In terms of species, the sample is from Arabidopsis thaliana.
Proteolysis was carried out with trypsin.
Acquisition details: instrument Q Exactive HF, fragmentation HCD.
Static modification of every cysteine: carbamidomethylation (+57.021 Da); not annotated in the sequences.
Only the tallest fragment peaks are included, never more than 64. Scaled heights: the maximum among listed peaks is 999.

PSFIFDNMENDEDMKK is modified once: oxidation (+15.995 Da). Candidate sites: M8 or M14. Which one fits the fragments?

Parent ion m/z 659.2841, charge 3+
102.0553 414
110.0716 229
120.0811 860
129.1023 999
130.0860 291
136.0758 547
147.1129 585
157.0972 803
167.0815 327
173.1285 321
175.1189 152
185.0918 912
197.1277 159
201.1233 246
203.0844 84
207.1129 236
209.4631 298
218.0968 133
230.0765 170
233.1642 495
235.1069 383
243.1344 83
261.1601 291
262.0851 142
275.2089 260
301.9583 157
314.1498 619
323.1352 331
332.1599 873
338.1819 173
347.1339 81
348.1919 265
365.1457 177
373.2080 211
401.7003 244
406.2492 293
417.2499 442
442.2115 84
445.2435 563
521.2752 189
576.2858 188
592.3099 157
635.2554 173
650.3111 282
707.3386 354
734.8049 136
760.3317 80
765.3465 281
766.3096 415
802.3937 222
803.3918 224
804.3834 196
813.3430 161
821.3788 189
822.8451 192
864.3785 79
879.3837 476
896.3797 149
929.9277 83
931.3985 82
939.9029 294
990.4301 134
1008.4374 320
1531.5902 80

The modification is located at M8, i.e. PSFIFDNM(+15.99)ENDEDMKK. y3 at 406.2492, y7 at 879.3837 and y8 at 1008.4374 can be matched with the modification on M8, but not with it on M14.

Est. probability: 99%
Identified fragments: imm. E = 102.0553 | imm. F = 120.0811 | y1-H2O = 129.1023 | y1-NH3 = 130.0860 | y1 = 147.1129 | a2 = 157.0972 | b2-H2O = 167.0815 | b2 = 185.0918 | SF-CO internal = 207.1129 | DN internal = 230.0765 | FI-CO internal = 233.1642 | SF internal = 235.1069 | FI internal = 261.1601 | NM(+15.99) internal = 262.0851 | y2 = 275.2089 | b3-H2O = 314.1498 | b3 = 332.1599 | SFI internal = 348.1919 | y3 = 406.2492 | a4 = 417.2499 | b4 = 445.2435 | y4 = 521.2752 | b5 = 592.3099 | y10 2+ = 635.2554 | y5 = 650.3111 | b6 = 707.3386 | y6 = 765.3465 | y12 2+ = 766.3096 | b7 = 821.3788 | y13 2+ = 822.8451 | y14-CH4SO 2+ = 864.3785 | y7 = 879.3837 | y14 2+ = 896.3797 | y15-NH3 2+ = 931.3985 | y15 2+ = 939.9029 | y8-H2O = 990.4301 | y8 = 1008.4374 | y12 = 1531.5902